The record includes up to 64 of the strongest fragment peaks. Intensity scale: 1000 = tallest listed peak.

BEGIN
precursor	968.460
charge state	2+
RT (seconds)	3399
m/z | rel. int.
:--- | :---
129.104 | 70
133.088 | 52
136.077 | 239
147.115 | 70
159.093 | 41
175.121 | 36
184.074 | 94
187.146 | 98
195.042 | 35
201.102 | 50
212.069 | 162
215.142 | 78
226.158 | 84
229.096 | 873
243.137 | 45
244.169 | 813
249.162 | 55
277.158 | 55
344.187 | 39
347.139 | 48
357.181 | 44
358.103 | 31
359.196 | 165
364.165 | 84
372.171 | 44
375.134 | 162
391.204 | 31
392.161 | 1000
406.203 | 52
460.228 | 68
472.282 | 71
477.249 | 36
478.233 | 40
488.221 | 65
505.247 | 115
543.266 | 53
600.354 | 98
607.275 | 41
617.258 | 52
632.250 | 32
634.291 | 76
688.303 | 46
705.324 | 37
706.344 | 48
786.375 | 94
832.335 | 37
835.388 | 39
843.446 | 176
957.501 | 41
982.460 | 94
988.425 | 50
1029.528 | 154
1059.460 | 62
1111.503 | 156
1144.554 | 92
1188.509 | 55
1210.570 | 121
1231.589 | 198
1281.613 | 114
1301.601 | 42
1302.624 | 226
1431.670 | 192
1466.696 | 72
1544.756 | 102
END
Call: NNYLEASDWGWQIDPK
Chance of being right: 99%
Elemental formula: C88H122N22O28 | Matched intensity: 77% | Backbone bonds with an ion: 12 of 15 | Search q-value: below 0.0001 | Precursor neutral mass: 1934.905 Da | Residues the ladder does not order: G10-Q12
What each peak is:
m/z 129.104: y1-H2O
m/z 136.077: Y immonium
m/z 147.115: y1
m/z 159.093: W immonium
m/z 201.102: a2
m/z 212.069: b2-NH3
m/z 215.142: internal-LE-CO
m/z 226.158: y2-H2O
m/z 229.096: b2
m/z 243.137: internal-LE
m/z 244.169: y2
m/z 249.162: internal-YL-CO
m/z 277.158: internal-YL
m/z 357.181: internal-QID
m/z 359.196: y3
m/z 364.165: a3
m/z 372.171: internal-GWQ
m/z 375.134: b3-NH3
m/z 391.204: internal-NYL
m/z 392.161: b3
m/z 406.203: internal-YLE
m/z 472.282: y4
m/z 477.249: a4
m/z 488.221: b4-NH3
m/z 505.247: b4
m/z 543.266: internal-WQID
m/z 617.258: b5-NH3
m/z 634.291: b5
m/z 688.303: b6-NH3
m/z 705.324: b6
m/z 843.446: y7
m/z 1029.528: y8
m/z 1144.554: y9
m/z 1231.589: y10
m/z 1302.624: y11
m/z 1431.670: y12
m/z 1544.756: y13

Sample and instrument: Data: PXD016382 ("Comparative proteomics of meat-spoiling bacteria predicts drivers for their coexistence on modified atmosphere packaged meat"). Conditions of this sample: material: bacterial cells; medium: meat simulation medium; time: exponential growth phase. Proteins were digested with trypsin. Note that the data were acquired on Q Exactive HF-X with HCD fragmentation.